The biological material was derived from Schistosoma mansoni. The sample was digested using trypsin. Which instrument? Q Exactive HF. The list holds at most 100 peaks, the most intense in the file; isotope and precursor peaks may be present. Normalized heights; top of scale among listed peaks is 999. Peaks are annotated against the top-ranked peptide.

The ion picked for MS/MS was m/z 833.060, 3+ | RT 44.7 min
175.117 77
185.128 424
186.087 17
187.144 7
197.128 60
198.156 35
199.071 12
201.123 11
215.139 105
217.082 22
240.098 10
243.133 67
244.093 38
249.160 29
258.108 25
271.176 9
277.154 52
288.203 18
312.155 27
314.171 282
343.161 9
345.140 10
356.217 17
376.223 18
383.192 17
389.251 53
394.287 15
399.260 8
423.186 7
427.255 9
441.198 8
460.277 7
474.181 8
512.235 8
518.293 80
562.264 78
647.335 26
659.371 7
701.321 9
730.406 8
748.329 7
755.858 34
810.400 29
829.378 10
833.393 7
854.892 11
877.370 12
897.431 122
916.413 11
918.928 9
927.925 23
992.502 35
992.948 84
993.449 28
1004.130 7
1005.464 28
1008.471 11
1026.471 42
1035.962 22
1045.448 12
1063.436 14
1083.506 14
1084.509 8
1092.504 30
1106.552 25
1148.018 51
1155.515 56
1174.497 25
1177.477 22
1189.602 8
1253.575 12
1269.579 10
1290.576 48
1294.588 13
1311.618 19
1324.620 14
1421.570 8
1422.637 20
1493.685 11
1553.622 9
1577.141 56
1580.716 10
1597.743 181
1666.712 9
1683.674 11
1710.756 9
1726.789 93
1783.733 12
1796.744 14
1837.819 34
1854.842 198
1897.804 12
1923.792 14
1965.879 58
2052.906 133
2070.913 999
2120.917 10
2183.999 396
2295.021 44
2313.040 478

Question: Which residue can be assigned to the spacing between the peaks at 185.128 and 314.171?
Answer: The gap amounts to 129.043; the matching residue is glutamate (E) at residue mass 129.043.

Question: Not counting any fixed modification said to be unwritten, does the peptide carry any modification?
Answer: No reportable modification.

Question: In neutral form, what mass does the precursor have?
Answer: It comes to 2496.158 Da, via (m/z − 1.00728) × 3.

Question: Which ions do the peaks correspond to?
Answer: 175.117 is y1, 288.203 is y2, 389.251 is y3, 518.293 is y4, 647.335 is y5, 810.400 is y6, 897.431 is y7, 1026.471 is y8, 1155.515 is y9, 1311.618 is y10, 755.858 is y12++, 1597.743 is y13, 1726.789 is y14, 1854.842 is y15, 927.925 is y15++, 2070.913 is y17, 1035.962 is y17++, 2183.999 is y18, 1092.504 is y18++, 2313.040 is y19, 185.128 is b2, 314.171 is b3, 427.255 is b4, 271.176 is y2-NH3, 1008.471 is y8-H2O, 1294.588 is y10-NH3, 1422.637 is y11-NH3, 1493.685 is y12-NH3, 1580.716 is y13-NH3, 854.892 is y14-H2O++, 1837.819 is y15-NH3, 918.928 is y15-H2O++, 1965.879 is y16-H2O, 2052.906 is y17-H2O, 1083.506 is y18-H2O++, 2295.021 is y19-H2O, 1148.018 is y19-H2O++, 399.260 is a4, 187.144 is int(TI-CO), 197.128 is int(TI-H2O), 199.071 is int(SE-H2O), 201.123 is int(IS), 215.139 is int(TI), 217.082 is int(SE), 240.098 is int(EQ-H2O), 243.133 is int(LE), 258.108 is int(EQ), 345.140 is int(SEQ), 356.217 is int(LEI), 474.181 is int(SEQE)

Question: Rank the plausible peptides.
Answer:
  ALEISEQESAQREESYEETIR (confident)

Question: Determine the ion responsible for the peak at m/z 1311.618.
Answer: Ion y10 is the peak at m/z 1311.618: the last 10 residues (REESYEETIR), charge 1+.

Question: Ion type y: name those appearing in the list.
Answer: y1, y2, y3, y4, y5, y6, y7, y8, y9, y10, y12, y13, y14, y15, y17, y18 and y19.

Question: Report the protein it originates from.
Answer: Tropomyosin-1 (P42637), residues 206 to 226; it is shared, with other genes numbering 1.

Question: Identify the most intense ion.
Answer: The identity of the m/z 2070.913 peak is y17: the last 17 residues (SEQESAQREESYEETIR), charge 1+.